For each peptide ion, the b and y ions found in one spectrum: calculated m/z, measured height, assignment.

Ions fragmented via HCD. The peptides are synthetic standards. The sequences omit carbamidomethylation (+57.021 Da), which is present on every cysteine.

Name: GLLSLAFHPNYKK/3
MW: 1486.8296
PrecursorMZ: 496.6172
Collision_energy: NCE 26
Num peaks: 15
147.113 7 y(1)
171.113 20 b(2)
275.208 2 y(2)
284.197 7 b(3)
371.229 3 b(4)
393.716 4 y(6)^2
467.251 8 y(7)^2
502.769 21 y(8)^2
559.311 31 y(9)^2
602.827 100 y(10)^2
649.367 19 y(5)
659.369 93 y(11)^2
786.426 8 y(6)
933.494 7 y(7)
1004.531 7 y(8)

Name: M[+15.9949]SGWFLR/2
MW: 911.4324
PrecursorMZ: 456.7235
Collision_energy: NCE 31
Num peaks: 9
175.119 33 y(1)
235.075 27 b(2)
288.203 33 y(2)
292.096 6 b(3)
311.179 3 y(4)^2
435.271 100 y(3)
621.351 32 y(4)
678.372 81 y(5)
765.404 57 y(6)

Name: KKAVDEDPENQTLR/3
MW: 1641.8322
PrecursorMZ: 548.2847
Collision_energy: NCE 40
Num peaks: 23
129.102 20 b(2)^2
175.119 34 y(1)
257.197 11 b(2)
271.668 2 b(5)^2
288.203 16 y(2)
328.234 7 b(3)
336.190 1 b(6)^2
389.251 33 y(3)
393.703 9 b(7)^2
427.303 12 b(4)
429.227 29 y(7)^2
442.230 4 b(8)^2
506.751 2 b(9)^2
517.309 32 y(4)
542.330 14 b(5)
631.352 100 y(5)
658.310 8 y(11)^2
671.372 14 b(6)
760.395 46 y(6)
786.399 38 b(7)
857.448 41 y(7)
972.474 2 y(8)
1012.495 3 b(9)